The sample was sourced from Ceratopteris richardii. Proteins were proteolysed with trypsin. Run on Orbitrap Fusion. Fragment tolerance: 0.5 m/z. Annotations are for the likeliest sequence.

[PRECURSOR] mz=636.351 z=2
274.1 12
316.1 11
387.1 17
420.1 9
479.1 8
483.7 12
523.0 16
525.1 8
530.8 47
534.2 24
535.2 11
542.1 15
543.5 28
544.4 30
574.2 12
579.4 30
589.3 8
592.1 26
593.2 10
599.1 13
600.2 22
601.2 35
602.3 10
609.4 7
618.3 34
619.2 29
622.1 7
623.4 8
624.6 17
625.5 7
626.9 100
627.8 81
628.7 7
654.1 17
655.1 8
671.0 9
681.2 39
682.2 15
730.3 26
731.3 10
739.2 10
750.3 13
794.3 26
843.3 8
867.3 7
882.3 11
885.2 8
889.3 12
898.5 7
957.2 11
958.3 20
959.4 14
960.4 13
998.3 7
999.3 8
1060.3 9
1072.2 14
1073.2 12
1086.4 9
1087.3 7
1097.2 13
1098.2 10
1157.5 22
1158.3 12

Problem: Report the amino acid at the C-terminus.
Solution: The residue is arginine (R).

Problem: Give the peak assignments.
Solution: 274.1 (y2+), 387.1 (y3+), 525.1 (b5-NH3+), 542.1 (b5+), 601.2 (y5+), 602.3 (y5+ M+1), 626.9 (precursor-H2O++), 654.1 (b6-NH3+), 655.1 (b6-NH3+ M+1), 671.0 (b6+), 730.3 (y6+), 731.3 (y6+ M+1), 843.3 (y7+), 867.3 (b8-H2O+), 885.2 (b8+), 958.3 (y8+), 959.4 (y8+ M+1), 998.3 (b9+), 1086.4 (y9+), 1087.3 (y9+ M+1)

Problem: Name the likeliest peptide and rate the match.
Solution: ANQDLETLLVR
Probability correct: 0.99
Other candidates: none

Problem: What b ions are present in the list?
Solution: b5, b6, b8 and b9.